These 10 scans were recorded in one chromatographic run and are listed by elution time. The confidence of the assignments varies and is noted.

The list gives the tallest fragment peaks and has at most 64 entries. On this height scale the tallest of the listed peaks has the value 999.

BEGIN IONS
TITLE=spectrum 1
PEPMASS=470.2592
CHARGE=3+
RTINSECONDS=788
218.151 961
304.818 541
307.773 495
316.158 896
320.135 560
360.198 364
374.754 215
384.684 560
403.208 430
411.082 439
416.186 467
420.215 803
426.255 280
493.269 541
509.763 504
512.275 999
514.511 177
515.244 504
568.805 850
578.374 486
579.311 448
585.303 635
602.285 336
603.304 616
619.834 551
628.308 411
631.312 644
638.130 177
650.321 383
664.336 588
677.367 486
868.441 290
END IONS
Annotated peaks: 316.158 y6++; 384.684 y7++; 420.215 y4; 512.275 y10++; 619.834 y12++; 631.312 y6
Proposed peptide: AVSKGVVHPNTGSR
Assignment confidence: 90%

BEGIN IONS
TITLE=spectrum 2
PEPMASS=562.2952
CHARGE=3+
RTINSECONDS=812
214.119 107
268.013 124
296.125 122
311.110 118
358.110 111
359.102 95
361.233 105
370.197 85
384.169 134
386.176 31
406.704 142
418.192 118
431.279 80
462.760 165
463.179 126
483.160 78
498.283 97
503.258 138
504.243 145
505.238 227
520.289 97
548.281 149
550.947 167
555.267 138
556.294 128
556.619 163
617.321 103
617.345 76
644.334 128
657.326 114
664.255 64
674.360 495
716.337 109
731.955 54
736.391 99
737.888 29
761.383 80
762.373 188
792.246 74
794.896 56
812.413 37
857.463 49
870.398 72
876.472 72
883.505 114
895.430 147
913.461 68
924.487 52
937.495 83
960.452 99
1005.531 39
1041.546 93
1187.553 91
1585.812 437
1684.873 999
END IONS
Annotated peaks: 214.119 b2; 431.279 y3; 498.283 b4; 556.294 prec-H2O+++; 556.619 prec-NH3+++; 617.345 y5; 657.326 y6-NH3; 674.360 y6; 736.391 y13++; 761.383 y7; 857.463 y8-NH3; 924.487 b8; 1585.812 y14; 1684.873 prec
Proposed peptide: VNQRPSELSGGEKQR
Assignment confidence: 99%

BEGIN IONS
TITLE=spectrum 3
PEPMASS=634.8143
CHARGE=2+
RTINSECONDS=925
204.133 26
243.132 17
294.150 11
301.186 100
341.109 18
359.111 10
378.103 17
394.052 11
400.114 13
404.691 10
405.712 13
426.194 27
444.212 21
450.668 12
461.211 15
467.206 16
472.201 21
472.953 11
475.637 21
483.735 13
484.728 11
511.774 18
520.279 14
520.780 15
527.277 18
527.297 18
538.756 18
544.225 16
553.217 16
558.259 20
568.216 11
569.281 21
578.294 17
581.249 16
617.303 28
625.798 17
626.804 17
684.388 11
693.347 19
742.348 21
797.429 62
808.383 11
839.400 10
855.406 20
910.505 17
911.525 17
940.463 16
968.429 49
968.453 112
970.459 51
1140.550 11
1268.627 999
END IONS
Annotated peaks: 204.133 y2; 301.186 y3; 341.109 b4-H2O; 472.201 b5; 484.728 b9++; 511.774 y9-NH3++; 520.279 y9++; 520.780 y9++ isotope; 527.277 y5; 569.281 y10-NH3++; 625.798 prec-H2O++; 742.348 b7; 797.429 y7; 839.400 b8; 910.505 y8; 968.453 b9; 1268.627 prec
Proposed peptide: GGDELNRPEPGK
Assignment confidence: 99%

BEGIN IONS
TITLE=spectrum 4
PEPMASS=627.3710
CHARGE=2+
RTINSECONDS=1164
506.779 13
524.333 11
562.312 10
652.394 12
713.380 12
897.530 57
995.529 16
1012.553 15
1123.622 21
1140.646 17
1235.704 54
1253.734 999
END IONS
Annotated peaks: 506.779 y8++; 524.333 y4-NH3; 562.312 y9-NH3++; 652.394 y5-NH3; 713.380 b6; 897.530 y7; 995.529 y8-NH3; 1012.553 y8; 1123.622 y9-NH3; 1140.646 y9; 1253.734 prec
Proposed peptide: LKDEVQIRPR
Assignment confidence: 90%

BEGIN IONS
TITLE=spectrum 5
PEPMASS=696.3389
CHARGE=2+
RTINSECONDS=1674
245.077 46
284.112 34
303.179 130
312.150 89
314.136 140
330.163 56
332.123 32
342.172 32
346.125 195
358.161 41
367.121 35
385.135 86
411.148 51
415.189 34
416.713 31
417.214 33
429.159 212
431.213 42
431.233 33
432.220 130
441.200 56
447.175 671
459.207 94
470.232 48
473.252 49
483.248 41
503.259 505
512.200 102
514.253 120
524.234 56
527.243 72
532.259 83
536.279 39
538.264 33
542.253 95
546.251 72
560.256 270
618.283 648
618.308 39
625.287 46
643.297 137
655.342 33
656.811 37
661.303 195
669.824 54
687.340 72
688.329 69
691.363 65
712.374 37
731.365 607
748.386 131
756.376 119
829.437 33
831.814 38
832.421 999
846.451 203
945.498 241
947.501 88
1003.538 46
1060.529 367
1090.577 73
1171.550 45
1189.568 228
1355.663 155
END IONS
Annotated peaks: 245.077 int ED; 303.179 y3; 314.136 b3-H2O; 330.163 int DIT; 346.125 int TED; 358.161 int EDI; 415.189 y4-NH3; 416.713 y8++; 417.214 y8++ isotope; 429.159 b4-H2O; 432.220 y4; 447.175 b4; 459.207 int TEDI; 473.252 y9++; 503.259 y5; 532.259 a5; 542.253 b5-H2O; 560.256 b5; 618.283 y6; 643.297 b6-H2O; 661.303 b6; 687.340 prec-H2O++; 731.365 y7; 756.376 b7-H2O; 832.421 y8; 945.498 y9; 1060.529 y10; 1171.550 y11-H2O; 1189.568 y11
Proposed peptide: TTEDITLDAEGAR
Assignment confidence: 99%
Likely also present: SGSASGVVGSAADSLK (2+, m/z 696.85): 546.251 b7; 691.363 y7; 748.386 y8; 1003.538 y11; 1090.577 y12

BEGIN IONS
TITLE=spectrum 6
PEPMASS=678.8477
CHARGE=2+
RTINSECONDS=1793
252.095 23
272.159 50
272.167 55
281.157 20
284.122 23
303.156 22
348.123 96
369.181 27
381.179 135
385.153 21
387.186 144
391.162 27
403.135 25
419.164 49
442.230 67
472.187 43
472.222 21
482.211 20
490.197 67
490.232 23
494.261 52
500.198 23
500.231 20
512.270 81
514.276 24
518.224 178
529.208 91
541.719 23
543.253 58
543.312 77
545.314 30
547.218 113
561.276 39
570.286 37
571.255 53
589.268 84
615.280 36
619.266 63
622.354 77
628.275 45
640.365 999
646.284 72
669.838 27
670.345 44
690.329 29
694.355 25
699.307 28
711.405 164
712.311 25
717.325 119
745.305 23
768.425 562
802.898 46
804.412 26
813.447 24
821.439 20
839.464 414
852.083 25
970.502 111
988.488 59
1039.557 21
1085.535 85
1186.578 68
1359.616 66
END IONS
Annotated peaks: 272.159 b3; 284.122 int PAD; 348.123 int TDM; 369.181 b4-H2O; 381.179 int PPAD; 387.186 b4; 490.232 a5; 494.261 int PPADL; 518.224 b5; 543.312 y5; 571.255 b6-H2O; 589.268 b6; 622.354 y6-H2O; 628.275 b7-H2O; 640.365 y6; 646.284 b7; 669.838 prec-H2O++; 670.345 prec-NH3++; 699.307 b8-H2O; 711.405 y7; 717.325 b8; 768.425 y8; 821.439 y9-H2O; 839.464 y9; 970.502 y10; 1085.535 y11; 1186.578 y12
Proposed peptide: AVTDMAGAPPADLK
Assignment confidence: 99%

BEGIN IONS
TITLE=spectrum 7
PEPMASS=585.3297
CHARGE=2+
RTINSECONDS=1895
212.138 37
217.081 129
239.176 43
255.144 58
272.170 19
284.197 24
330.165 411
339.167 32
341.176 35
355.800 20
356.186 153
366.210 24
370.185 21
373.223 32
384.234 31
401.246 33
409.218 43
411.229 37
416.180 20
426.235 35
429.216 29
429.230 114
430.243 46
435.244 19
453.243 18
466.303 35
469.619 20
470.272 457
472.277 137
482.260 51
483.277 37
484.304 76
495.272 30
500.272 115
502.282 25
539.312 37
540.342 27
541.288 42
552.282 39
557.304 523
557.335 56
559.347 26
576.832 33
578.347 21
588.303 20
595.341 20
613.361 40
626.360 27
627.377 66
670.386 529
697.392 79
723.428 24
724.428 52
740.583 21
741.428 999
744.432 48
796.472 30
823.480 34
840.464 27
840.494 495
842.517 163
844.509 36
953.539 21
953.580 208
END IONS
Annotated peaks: 217.081 b2; 255.144 y2-NH3; 272.170 y2; 284.197 int IVA; 330.165 b3; 356.186 y3-NH3; 373.223 y3; 411.229 b4-H2O; 429.230 b4; 453.243 y4-NH3; 470.272 y4; 472.277 a5; 482.260 b5-H2O; 500.272 b5; 557.304 y5; 595.341 b6-H2O; 613.361 b6; 670.386 y6; 723.428 y7-H2O; 741.428 y7; 823.480 y8-NH3; 840.494 y8; 953.580 y9
Proposed peptide: SEIVALSPTPR
Assignment confidence: 99%

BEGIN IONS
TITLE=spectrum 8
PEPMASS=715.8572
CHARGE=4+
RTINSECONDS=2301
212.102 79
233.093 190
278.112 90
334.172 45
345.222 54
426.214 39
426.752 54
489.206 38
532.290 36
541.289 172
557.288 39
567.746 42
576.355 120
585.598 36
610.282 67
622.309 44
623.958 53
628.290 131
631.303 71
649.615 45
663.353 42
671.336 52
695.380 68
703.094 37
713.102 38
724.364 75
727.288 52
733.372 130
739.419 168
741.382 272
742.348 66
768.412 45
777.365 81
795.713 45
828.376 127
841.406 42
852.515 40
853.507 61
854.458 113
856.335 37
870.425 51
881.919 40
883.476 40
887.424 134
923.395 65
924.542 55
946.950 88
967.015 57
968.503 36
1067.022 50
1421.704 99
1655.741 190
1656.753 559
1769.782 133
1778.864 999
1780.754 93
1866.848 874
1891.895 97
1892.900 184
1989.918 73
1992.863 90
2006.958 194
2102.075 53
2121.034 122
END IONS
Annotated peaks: 426.752 y7++; 576.355 y5; 610.282 b6-H2O; 628.290 b6; 724.364 b7-NH3; 727.288 int PQNEEE; 739.419 y6; 741.382 b7; 777.365 y13++; 841.406 y14++; 852.515 y7; 854.458 b8; 946.950 y16++; 968.503 b9; 1421.704 b13; 1778.864 y15; 1892.900 y16; 1989.918 y17-NH3; 2006.958 y17
Proposed peptide: AEKDPSILNNPQNEEEEALYAVMKK
Assignment confidence: 90%
Likely also present: YNPNPEDAEMLHAMADAVR (3+, m/z 715.32): 278.112 b2; 345.222 y3; 489.206 b4; 870.425 y8; 1655.741 y15; 1769.782 y16; 1866.848 y17

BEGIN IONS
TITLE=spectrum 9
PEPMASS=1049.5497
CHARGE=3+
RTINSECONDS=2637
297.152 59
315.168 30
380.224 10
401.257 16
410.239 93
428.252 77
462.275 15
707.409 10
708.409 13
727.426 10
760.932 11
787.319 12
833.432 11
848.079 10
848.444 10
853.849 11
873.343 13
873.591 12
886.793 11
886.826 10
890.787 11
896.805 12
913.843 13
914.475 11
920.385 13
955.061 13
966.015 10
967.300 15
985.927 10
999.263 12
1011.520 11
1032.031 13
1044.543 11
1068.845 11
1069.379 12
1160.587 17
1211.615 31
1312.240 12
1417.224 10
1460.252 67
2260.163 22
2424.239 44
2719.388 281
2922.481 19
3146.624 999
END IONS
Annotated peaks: 297.152 b3-H2O; 315.168 b3; 410.239 b4-H2O; 428.252 b4; 707.409 b7-H2O; 914.475 b17-NH3++; 1032.031 b19++; 1211.615 y22++; 1460.252 y27++; 2719.388 y25; 3146.624 prec
Proposed peptide: VQSIPTVYAFVDGRPVDAFQGALPESQVR
Assignment confidence: 60%
Lower-ranked matches: none of these, probability 40%

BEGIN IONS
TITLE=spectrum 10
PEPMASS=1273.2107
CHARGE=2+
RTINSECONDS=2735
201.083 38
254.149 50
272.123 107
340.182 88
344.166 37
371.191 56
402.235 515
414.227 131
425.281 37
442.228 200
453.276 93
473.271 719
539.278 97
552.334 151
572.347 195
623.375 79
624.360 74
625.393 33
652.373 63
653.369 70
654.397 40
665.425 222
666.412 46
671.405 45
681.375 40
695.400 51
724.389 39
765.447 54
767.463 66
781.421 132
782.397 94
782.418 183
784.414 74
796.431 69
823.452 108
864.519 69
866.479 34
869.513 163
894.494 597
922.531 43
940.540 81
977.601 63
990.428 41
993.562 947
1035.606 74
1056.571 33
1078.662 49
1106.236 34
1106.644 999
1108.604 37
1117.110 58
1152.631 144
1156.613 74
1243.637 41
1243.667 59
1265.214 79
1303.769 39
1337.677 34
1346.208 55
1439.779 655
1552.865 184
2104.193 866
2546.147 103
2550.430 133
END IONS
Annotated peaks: 272.123 int AAE; 371.191 int VAAE; 402.235 y4; 442.228 b5; 473.271 y5; 539.278 b6; 572.347 y6; 652.373 b7; 665.425 int PIEIVL; 671.405 y7; 781.421 b8; 869.513 y9; 894.494 b9; 922.531 y10-H2O; 940.540 y10; 993.562 b10; 1106.644 b11; 1108.604 y22-NH3++; 1117.110 y22++; 1152.631 y23++; 1156.613 y12; 1243.667 y13; 1439.779 y15; 1552.865 y16; 2104.193 y21
Proposed peptide: AVAAEPIEIVLPVSTDAPTVVAPSAK
Assignment confidence: 99%

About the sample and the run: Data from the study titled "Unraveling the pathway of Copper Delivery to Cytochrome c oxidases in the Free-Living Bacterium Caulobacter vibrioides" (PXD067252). The sample was taken from Caulobacter vibrioides NA1000. Recorded for this sample: strain: NA1000; material: whole cells. Protease for the digest: trypsin. Mass spectrometer used: timsTOF Pro.